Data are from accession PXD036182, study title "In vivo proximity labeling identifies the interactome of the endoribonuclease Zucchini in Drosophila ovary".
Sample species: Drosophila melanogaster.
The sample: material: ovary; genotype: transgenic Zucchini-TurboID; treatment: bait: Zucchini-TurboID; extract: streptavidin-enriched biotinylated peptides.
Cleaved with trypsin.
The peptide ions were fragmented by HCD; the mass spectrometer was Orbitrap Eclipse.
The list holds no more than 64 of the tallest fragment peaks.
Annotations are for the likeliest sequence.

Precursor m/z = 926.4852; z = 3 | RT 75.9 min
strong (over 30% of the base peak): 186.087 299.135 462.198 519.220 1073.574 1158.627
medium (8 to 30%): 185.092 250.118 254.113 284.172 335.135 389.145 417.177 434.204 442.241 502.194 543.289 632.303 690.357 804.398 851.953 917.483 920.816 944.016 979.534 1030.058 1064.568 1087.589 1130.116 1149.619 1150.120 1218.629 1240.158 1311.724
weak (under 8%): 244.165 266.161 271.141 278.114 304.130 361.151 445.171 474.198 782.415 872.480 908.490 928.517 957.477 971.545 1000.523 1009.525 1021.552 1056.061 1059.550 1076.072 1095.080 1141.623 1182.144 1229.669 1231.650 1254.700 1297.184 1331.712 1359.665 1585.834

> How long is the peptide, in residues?
26 residues.

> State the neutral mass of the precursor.
The expression (m/z − 1.00728) × 3 evaluates to 2776.434 Da.

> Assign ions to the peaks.
284.17 (y2) | 442.24 (y4) | 543.29 (y5) | 690.36 (y6) | 804.40 (y7) | 917.48 (y8) | 1087.59 (y10) | 1218.63 (y11) | 1331.71 (y12) | 851.95 (y15^2+) | 908.49 (y16^2+) | 944.02 (y17^2+) | 979.53 (y18^2+) | 1030.06 (y19^2+) | 1073.57 (y20^2+) | 1130.12 (y21^2+) | 1158.63 (y22^2+) | 1240.16 (y23^2+) | 1297.18 (y24^2+) | 185.09 (b2) | 299.14 (b3) | 462.20 (b4) | 519.22 (b5) | 632.30 (b6) | 1231.65 (b12) | 266.16 (y2-H2O) | 1021.55 (y19-NH3^2+) | 1064.57 (y20-H2O^2+) | 1149.62 (y22-H2O^2+) | 1150.12 (y22-NH3^2+) | 445.17 (b4-NH3) | 502.19 (b5-NH3) | 271.14 (a3) | 434.20 (a4) | 920.82 (precursor-NH3^3+) | 186.09 (internal AN) | 250.12 (internal NY-CO) | 278.11 (internal NY) | 335.14 (internal NYG)

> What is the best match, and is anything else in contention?
[+42.0106]-AANYGISTAALRSQLMGLINFTGTHK [99%]